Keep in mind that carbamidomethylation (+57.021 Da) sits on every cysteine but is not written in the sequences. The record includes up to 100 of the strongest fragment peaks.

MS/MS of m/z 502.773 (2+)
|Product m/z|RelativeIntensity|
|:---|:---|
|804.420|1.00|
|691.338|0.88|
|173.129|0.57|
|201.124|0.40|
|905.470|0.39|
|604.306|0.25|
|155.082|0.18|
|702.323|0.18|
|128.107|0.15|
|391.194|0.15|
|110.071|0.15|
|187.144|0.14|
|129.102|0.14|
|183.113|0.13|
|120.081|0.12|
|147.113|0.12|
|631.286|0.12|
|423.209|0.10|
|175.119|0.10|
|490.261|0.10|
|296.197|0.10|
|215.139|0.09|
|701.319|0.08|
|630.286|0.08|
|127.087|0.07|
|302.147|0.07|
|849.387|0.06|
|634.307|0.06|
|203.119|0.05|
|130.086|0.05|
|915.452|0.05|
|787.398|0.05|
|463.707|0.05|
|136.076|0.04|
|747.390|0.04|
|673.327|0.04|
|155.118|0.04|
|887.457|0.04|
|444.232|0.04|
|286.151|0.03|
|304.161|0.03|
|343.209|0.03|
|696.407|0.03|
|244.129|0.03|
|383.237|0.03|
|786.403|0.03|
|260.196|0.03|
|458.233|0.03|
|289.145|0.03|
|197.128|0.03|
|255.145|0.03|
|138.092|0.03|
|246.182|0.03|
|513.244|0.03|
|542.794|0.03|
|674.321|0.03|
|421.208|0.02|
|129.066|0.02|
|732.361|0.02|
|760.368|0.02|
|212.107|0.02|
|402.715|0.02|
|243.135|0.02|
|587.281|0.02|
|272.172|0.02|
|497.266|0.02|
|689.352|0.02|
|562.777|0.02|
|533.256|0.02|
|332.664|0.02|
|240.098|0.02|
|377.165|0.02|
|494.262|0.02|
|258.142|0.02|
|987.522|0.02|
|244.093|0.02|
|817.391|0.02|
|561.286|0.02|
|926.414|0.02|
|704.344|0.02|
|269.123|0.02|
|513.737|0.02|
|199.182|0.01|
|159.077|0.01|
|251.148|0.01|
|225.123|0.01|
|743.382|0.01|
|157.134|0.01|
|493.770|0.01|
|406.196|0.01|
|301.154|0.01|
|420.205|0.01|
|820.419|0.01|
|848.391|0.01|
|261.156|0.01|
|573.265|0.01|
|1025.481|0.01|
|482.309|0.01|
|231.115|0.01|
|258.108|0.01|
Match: VTLSNVSER
How sure: confident, 99%
Mods: none | Chemical formula: C41H73N13O16 | Calculated monoisotopic mass: 1003.5298 Da | Explained intensity: 60% | Backbone bonds with an ion: 8 of 8 | Protein match: Integrin alpha-11 (Itga11, P61622) | Protein positions: 91-99 | Species: Mus musculus | Residues whose order the peaks leave open: none
Fragment ions: y7+ at 804.42, y6+ at 691.34, a2+ at 173.13, b2+ at 201.12, y8+ at 905.47, y5+ at 604.31, y3+ at 391.19, int. TL-CO at 187.14, b2-H2O+ at 183.11, y1+ at 175.12, y4+ at 490.26, b3-H2O+ at 296.20, int. TL at 215.14, y7-NH3+ at 787.40, y6-H2O+ at 673.33, y8-H2O+ at 887.46, y8-H2O++ at 444.23, y2-H2O+ at 286.15, y2+ at 304.16, int. TL-H2O at 197.13, y7++ at 402.72, y5-NH3+ at 587.28, prec-NH3++ at 494.26, prec-H2O++ at 493.77
Likely interfering peptide: ERHPGSFDVVHVK (3+), giving y1+ at 147.11, y2+ at 246.18, b3+ at 423.21, y4+ at 482.31, y6+ at 696.41, b8+ at 926.41, y9+ at 987.52, b9+ at 1025.48

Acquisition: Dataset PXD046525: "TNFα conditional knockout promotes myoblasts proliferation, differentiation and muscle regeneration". Origin (species): Mus musculus. Nuclear/cytoplasmic protein kit extraction, sonication, acetone precipitation, trypsin digestion, DTT/IAA; nanoLC (EASY-nLC 1200, 25 cm C18, 90 min gradient) on Orbitrap Exploris 480 with FAIMS (-45/-65 V), DDA top-25 HCD. Experimental condition: material: primary myoblasts; genotype: floxed control (Tnf flox); time: 2 days differentiation; extract: nuclear protein fraction. The enzyme used for digestion was trypsin. Setup: Orbitrap Exploris 480, HCD.